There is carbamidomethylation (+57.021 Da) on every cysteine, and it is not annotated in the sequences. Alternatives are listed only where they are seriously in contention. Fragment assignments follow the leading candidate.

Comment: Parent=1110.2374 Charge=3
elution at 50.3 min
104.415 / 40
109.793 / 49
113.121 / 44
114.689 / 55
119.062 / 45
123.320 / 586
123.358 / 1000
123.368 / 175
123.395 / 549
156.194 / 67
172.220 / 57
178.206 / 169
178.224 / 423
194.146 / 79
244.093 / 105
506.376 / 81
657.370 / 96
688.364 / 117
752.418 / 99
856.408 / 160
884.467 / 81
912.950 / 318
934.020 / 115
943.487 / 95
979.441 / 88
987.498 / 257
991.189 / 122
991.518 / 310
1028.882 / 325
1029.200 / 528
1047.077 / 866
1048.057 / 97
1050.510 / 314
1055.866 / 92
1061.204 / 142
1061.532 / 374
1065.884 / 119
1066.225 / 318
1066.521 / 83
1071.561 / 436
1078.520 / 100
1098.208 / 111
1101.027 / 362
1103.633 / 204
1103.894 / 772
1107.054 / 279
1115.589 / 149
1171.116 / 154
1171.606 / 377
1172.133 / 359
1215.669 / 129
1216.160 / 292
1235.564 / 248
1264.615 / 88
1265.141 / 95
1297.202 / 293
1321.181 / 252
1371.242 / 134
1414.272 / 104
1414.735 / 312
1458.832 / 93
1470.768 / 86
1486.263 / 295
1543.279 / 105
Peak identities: 244.093 b2, 688.364 y6, 752.418 y13++, 856.408 b15++, 912.950 b16++, 934.020 y16++, 987.498 y9, 991.189 y26+++, 991.518 y26+++ isotope, 1028.882 y27+++, 1029.200 y27+++ isotope, 1047.077 y18++, 1050.510 b18++, 1071.561 y28+++, 1103.633 y19++, 1103.894 precursor-H2O+++, 1107.054 b19++, 1115.589 y10, 1171.116 b20++, 1171.606 b20++ isotope, 1172.133 y20++, 1215.669 y21++, 1216.160 y21++ isotope, 1235.564 b11, 1297.202 y22++, 1414.272 y24++, 1486.263 y26++
Peptide: DQLGSSFYSHLPELHIFQIKGEIGNQLEK selected as M+1
How sure: very likely
Neutral mass: 3327.690 Da (M+1 peak); Order taken from the database: G4-S5, S6-F7, P12-E13, L14-H15, F17-Q18, G21-I23, G24-K29

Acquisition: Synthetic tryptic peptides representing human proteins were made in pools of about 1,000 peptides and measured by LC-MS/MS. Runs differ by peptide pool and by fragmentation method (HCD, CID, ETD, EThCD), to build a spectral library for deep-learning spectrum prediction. The sample: run type: standard; material: synthetic tryptic peptide pool. Peptides were fragmented with HCD and the spectra were recorded on Orbitrap Fusion ETD. Sample: chemically synthesised peptides.